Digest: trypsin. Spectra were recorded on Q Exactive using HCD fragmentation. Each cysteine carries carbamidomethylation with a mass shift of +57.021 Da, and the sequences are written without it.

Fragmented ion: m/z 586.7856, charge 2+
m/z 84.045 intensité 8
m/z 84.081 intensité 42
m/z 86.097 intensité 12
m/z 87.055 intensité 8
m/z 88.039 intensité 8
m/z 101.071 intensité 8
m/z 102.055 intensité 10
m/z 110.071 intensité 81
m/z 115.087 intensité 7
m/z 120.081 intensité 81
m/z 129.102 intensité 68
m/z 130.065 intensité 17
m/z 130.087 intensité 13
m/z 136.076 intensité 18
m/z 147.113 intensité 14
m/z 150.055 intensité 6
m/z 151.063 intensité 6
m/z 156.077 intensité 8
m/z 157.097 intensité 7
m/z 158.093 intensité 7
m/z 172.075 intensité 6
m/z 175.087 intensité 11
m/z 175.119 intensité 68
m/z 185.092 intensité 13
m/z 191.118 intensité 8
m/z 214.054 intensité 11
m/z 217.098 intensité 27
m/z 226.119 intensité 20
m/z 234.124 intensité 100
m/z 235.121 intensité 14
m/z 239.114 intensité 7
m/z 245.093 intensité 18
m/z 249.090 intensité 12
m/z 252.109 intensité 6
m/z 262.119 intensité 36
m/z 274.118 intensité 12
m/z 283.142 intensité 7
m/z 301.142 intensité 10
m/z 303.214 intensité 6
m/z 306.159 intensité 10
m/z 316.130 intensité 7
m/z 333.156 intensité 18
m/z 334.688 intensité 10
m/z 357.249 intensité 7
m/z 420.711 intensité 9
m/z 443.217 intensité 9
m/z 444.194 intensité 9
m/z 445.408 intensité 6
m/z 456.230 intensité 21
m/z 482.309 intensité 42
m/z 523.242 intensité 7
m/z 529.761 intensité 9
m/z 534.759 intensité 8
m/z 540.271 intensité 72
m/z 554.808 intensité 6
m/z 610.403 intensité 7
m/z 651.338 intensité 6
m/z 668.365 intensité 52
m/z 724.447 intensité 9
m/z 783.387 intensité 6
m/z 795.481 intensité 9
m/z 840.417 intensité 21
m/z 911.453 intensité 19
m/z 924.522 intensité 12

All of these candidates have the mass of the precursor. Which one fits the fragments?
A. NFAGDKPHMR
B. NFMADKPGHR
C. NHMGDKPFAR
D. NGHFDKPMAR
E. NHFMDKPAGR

Selected: A, NFAGDKPHMR.

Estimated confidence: 0.99
Fragment ions:
- 84.081: imm K-NH3
- 87.055: a1
- 88.039: imm D
- 110.071: imm H
- 120.081: imm F
- 158.093: y1-NH3
- 175.119: y1
- 234.124: a2
- 235.121: int. PH
- 245.093: b2-NH3
- 262.119: b2
- 306.159: y2
- 316.130: b3-NH3
- 333.156: b3
- 334.688: y5^2
- 420.711: y7^2
- 443.217: y3
- 456.230: y8^2
- 523.242: y4-NH3
- 529.761: y9^2
- 540.271: y4
- 651.338: y5-NH3
- 668.365: y5
- 783.387: y6
- 840.417: y7
- 911.453: y8